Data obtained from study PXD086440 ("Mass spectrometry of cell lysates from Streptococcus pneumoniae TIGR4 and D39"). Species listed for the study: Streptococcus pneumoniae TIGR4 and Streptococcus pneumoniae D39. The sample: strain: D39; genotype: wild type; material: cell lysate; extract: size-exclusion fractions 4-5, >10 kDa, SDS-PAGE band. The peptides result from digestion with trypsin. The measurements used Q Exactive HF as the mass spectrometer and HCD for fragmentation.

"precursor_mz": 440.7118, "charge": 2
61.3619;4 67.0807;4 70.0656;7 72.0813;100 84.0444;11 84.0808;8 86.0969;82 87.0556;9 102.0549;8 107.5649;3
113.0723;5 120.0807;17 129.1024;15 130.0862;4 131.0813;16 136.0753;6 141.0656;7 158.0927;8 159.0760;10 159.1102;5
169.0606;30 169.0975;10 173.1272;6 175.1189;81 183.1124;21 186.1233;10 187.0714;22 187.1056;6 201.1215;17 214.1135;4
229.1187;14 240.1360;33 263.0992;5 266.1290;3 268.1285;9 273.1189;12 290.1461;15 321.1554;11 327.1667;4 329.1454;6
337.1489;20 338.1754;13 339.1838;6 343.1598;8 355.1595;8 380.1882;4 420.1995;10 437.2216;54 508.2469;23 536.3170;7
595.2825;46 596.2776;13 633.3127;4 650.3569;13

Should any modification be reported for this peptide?
No, none.

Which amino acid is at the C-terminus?
Arginine, i.e. R.

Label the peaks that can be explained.
imm(V) 72.0813; imm(E-H2O) 84.0444; a1 102.0549; imm(F) 120.0807; y1-NH3 158.0927; a2 159.0760; b2-H2O 169.0606; y1 175.1189; b2 187.0714; b3-H2O 268.1285; y2-NH3 273.1189; y2 290.1461; b4-H2O 355.1595; y4 508.2469; y5 595.2825

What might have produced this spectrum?
  EGVSAFDR: very high